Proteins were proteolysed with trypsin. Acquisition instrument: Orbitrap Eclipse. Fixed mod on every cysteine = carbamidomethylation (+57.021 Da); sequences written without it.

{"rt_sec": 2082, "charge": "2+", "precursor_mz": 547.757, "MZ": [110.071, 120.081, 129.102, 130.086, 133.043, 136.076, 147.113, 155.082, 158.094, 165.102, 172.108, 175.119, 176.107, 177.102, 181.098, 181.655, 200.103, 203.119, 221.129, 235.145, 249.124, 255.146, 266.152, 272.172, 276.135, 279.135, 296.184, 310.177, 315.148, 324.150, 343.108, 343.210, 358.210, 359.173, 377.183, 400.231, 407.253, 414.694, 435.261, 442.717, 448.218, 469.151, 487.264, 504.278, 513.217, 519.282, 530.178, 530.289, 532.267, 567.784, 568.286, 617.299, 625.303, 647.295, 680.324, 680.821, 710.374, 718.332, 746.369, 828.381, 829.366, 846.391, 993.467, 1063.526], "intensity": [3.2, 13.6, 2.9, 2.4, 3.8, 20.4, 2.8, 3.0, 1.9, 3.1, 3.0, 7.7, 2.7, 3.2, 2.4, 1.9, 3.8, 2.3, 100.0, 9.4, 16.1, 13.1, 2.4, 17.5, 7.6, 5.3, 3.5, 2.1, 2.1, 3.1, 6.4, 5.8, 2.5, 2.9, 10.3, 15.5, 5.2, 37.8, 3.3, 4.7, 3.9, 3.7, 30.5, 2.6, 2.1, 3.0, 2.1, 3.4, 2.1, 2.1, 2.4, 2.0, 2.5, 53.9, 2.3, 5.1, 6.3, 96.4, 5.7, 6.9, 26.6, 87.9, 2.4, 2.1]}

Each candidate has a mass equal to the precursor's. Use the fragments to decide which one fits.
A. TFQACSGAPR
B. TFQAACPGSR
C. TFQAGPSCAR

(A)
Number of matched b and y ions: 13 for A, 9 for B and 9 for C.

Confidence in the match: 99%
Peak annotations:
mz,ion
120.081,immonium F
133.043,immonium C(cam)
158.094,y1-NH3
172.108,internal QA-CO
175.119,y1
200.103,internal QA
221.129,a2
249.124,b2
255.146,y2-NH3
272.172,y2
276.135,internal FQ
315.148,y6-H2O^2+
324.150,y6^2+
343.210,y3
359.173,b3-H2O
377.183,b3
400.231,y4
414.694,y8-H2O^2+
448.218,b4
487.264,y5
647.295,y6
718.332,y7
828.381,y8-H2O
829.366,y8-NH3
846.391,y8
993.467,y9